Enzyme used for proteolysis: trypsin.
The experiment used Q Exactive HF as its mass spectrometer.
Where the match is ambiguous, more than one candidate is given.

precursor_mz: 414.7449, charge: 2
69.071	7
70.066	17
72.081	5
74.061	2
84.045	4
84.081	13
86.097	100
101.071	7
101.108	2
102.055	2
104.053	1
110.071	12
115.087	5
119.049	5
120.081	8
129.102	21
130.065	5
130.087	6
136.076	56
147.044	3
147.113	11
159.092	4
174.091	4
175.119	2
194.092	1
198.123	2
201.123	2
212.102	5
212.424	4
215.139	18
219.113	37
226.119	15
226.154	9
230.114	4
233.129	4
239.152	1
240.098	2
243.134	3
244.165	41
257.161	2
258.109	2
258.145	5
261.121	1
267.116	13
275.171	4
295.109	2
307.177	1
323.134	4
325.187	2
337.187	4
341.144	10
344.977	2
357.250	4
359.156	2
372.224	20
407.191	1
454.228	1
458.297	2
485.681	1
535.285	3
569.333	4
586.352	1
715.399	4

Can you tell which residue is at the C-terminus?
K, that is, lysine.

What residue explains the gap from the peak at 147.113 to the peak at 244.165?
Difference 97.052, in line with proline (P) (residue mass 97.053).

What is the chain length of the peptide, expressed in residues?
7 residues.

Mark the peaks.
y1 (147.113), y2 (244.165), y3 (357.250), y4 (458.297), y5 (586.352), y6 (715.399), b2 (243.134), y1-H2O (129.102), y1-NH3 (130.087), y2-H2O (226.154), y5-NH3 (569.333), b4-H2O (454.228), a2 (215.139), int(EQT-H2O) (341.144), int(EQT) (359.156), imm. P (70.066), imm. T (74.061), imm. E-H2O (84.045), imm. K-NH3 (84.081), imm. L/I (86.097), imm. Q (101.071), imm. K (101.108), imm. E (102.055)

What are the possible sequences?
IEQTLPK (confidence 99%)

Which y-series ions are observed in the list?
y1, y2, y3, y4, y5 and y6.